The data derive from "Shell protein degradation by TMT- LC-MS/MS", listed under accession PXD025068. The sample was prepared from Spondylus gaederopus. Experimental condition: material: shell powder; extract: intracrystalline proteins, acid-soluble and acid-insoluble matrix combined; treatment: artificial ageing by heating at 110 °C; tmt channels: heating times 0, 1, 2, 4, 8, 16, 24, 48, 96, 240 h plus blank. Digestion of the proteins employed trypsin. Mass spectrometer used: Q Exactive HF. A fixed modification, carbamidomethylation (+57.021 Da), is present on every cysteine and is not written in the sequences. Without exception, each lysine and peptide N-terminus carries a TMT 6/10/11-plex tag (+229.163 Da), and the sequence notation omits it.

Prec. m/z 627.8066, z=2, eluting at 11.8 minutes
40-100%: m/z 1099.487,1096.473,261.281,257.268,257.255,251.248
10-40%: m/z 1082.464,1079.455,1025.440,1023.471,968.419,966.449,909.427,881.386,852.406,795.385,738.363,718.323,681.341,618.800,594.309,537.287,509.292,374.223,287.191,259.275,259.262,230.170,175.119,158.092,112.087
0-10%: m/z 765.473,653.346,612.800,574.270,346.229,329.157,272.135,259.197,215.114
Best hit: GSYGSGGGGGGGR
Confidence in the match: very high
PTMs: only the fixed ones; Molecular formula: C47[13C]4H80N17[15N]O19; Precursor mass error: +2.8 ppm; Explained intensity: 42%; Bond coverage: 12 of 12; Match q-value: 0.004; Termini: one end was not made by the enzyme; Residues the ladder does not order: none
Peak labels: 112.09 = immonium R-NH3; 158.09 = y(1)-NH3; 175.12 = y(1); 215.11 = y(2)-NH3; 230.17 = tag ion; 259.20 = a(1); 272.14 = y(3)-NH3; 287.19 = b(1); 329.16 = y(4)-NH3; 346.23 = a(2); 374.22 = b(2); 509.29 = a(3); 537.29 = b(3); 574.27 = y(8); 594.31 = b(4); 618.80 = precursor-H2O++; 653.35 = a(5); 681.34 = b(5); 718.32 = y(10); 738.36 = b(6); 795.39 = b(7); 852.41 = b(8); 881.39 = y(11); 909.43 = b(9); 966.45 = b(10); 968.42 = y(12); 1023.47 = b(11)